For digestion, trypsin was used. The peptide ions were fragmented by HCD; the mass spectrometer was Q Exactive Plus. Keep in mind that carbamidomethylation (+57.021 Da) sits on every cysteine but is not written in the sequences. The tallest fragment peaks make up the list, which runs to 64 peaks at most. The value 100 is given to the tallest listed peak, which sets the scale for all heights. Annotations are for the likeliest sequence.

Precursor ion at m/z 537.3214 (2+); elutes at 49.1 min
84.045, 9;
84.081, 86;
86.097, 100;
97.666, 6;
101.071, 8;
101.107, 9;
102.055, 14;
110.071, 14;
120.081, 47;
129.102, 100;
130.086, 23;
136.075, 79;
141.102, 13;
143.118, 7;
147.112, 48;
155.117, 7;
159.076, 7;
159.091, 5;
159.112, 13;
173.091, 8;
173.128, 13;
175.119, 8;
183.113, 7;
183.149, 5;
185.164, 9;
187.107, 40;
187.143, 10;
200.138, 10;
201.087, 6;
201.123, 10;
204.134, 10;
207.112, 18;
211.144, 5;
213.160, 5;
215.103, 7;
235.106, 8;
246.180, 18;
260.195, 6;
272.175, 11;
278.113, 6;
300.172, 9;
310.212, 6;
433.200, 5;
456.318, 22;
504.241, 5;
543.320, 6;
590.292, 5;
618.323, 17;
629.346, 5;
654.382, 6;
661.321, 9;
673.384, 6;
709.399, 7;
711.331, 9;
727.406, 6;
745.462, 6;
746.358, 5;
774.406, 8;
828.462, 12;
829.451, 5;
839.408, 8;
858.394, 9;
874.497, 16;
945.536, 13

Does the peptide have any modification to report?
Yes, it is modified: deamidation on Q3.

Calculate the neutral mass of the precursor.
Neutral mass: 1072.628 Da; formula: (m/z − 1.00728) × 2.

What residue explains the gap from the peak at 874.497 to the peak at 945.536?
The residue matching the gap of 71.039 is alanine (A), residue mass 71.037.

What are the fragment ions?
y(1) +K 147.112, y(2) +V 246.180, y(4) +PI 456.318, y(7) +AFA 745.462, y(8) +Q(deam) 874.497, y(9) +A 945.536, b(2) +KA 200.138, b(6) 618.323, b(8) +PI 828.462, y(1)-H2O 129.102, y(1)-NH3 130.086, b(2)-NH3 183.113, a(1) 101.107, internal PIV 310.212, imm(K-NH3) 84.081, imm(L/I) 86.097, imm(F) 120.081

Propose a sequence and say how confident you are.
  KAQ(deam)AFAPIVK, 0.99